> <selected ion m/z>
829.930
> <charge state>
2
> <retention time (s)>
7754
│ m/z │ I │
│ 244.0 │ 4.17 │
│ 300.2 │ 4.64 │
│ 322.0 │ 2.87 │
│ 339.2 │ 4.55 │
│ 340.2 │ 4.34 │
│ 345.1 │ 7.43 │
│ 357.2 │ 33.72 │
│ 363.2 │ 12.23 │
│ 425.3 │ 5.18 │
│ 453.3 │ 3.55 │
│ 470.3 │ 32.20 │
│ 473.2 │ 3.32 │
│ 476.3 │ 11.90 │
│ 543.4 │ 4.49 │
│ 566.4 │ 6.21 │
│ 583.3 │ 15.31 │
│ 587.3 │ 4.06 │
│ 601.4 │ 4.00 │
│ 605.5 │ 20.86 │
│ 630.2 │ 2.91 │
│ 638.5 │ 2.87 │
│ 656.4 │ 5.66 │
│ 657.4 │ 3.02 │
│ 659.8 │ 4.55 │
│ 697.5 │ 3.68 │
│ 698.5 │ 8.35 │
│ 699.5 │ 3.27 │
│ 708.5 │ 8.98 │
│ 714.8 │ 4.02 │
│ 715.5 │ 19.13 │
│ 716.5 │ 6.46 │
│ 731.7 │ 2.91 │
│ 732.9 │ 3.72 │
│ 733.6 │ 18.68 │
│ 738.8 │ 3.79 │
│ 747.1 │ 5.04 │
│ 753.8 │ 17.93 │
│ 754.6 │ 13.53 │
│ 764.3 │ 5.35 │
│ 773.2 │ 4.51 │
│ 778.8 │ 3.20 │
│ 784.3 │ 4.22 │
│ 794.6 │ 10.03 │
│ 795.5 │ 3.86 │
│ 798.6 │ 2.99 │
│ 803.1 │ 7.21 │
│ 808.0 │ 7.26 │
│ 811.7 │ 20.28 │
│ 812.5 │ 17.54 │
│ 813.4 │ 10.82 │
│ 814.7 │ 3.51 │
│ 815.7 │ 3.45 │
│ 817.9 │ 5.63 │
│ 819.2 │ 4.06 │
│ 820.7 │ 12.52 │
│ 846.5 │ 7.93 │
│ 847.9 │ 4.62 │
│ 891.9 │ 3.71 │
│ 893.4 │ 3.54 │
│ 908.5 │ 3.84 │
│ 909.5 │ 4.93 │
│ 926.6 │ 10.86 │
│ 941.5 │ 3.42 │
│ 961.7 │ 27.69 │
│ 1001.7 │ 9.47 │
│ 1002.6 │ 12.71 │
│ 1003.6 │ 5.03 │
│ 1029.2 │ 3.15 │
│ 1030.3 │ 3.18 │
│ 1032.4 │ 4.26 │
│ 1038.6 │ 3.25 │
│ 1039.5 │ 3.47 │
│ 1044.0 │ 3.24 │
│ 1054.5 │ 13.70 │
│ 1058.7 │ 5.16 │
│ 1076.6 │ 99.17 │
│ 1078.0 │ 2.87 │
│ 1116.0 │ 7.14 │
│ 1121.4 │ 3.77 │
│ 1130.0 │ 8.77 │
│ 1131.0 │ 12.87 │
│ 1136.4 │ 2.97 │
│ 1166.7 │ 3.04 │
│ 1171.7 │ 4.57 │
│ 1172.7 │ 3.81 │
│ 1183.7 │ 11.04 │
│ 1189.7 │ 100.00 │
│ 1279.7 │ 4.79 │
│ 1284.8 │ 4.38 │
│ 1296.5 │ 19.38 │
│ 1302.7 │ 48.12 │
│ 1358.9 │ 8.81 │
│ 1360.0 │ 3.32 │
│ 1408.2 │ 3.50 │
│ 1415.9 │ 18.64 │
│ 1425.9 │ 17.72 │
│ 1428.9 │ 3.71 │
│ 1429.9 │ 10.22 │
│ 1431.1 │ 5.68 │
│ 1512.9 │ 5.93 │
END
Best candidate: NELLLDDLQELESK
Estimated probability: 0.99
Mods: none
Explained intensity: 61%
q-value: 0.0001
From protein: Uncharacterized protein YydD (yydD, Q45598)
Protein positions: 551-564
Organism: Bacillus subtilis
Order not shown by the fragments: N1-E2
Peak assignments: y3 (363.2), y4 (476.3), y5 (605.5), y6 (733.6), y7 (846.5), y8 (961.7), y9 (1076.6), y10 (1189.7), y11 (1302.7), y12 (1415.9), y12++ (708.5), b3 (357.2), b4 (470.3), b5 (583.3), b6 (698.5), b8 (926.6), b9 (1054.5), b10 (1183.7), b11 (1296.5), b12 (1425.9), b13 (1512.9), y5-H2O (587.3), y6-H2O (715.5), y9-H2O (1058.7), y10-H2O (1171.7), y11-H2O (1284.8), b3-H2O (339.2), b4-NH3 (453.3), b5-NH3 (566.4), b8-H2O (908.5), b8-NH3 (909.5), b10-NH3 (1166.7), b11-NH3 (1279.7), b6 iso1 (699.5)

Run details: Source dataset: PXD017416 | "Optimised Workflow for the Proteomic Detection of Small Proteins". Species of origin: Bacillus subtilis subsp. subtilis str. 168. The sample: strain: 168 trp+; material: cells; extract: trypsin digest; method: LTQ Orbitrap Elite, CID. Cleavage enzyme: trypsin. Fragmentation type: CID. Fragments were measured at unit resolution, so match them within 0.5 m/z.